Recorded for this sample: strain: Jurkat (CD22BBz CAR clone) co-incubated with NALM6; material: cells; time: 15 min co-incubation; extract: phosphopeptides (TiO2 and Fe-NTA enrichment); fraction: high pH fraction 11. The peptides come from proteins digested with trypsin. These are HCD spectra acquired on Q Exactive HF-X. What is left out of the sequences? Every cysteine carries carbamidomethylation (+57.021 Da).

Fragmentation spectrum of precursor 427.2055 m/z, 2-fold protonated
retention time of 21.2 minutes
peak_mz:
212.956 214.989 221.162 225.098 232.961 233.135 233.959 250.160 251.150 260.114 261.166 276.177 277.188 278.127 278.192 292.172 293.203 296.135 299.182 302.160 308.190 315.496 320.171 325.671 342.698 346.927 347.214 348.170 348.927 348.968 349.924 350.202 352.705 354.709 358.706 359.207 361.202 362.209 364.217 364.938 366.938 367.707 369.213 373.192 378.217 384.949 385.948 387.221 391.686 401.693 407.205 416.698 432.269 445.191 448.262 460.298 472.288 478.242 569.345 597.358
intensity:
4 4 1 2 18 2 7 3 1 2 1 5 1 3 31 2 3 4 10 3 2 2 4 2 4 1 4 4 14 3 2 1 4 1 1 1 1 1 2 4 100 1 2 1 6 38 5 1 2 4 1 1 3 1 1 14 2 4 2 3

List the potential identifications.
ASHLS(+79.97)PR(+6.02)
Certainty: highly likely, 95%
Could also be: ASHIS(+79.97)PR(+6.02) (less likely, 5%)
These differ only by I and L, which have the same mass.

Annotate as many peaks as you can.
y2-NH3 261.166, b3-H2O 278.127, y2 278.192, b3 296.135, y5-H3PO4++ 299.182, y6-H3PO4++ 342.698, y3-H3PO4 347.214, y5++ 348.170, precursor-H3PO4++ 378.217, y6++ 391.686, y3 445.191, y4-H3PO4 460.298, b5-H3PO4 478.242, y5-H3PO4 597.358

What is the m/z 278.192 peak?
The peak at m/z 278.192 is y2: the last 2 residues (PR), charge 1+.